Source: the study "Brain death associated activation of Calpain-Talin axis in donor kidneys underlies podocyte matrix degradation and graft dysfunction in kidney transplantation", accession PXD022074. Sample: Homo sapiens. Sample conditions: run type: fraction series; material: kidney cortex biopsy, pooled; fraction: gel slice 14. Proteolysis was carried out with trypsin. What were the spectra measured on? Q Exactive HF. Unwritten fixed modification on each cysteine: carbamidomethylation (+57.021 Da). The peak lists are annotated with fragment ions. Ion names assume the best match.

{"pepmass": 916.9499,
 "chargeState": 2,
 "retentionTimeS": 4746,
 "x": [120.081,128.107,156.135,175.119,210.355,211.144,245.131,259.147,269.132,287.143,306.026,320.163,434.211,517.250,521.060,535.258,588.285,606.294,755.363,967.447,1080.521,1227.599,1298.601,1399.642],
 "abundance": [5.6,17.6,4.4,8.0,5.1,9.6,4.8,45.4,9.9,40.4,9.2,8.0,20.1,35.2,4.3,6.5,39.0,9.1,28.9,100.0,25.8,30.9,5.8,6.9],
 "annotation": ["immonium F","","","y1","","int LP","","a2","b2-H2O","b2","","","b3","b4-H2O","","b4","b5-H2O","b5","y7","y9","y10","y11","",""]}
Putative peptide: (+26)-LM(ox)FTAFLPDSTGSFTR (0.90)
Mods: an acetaldehyde adduct on the N-terminus and oxidation on M2 | Calculated monoisotopic mass: 1831.8815 Da | Precursor error: +2.1 ppm | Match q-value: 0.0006 | From protein: Nuclear factor NF-kappa-B p105 subunit (NFKB1, P19838) | Location: 214-229 | Observed mass: 1831.885 Da | Stretches of unproven order: L1-M2, P8-D9, S10-T15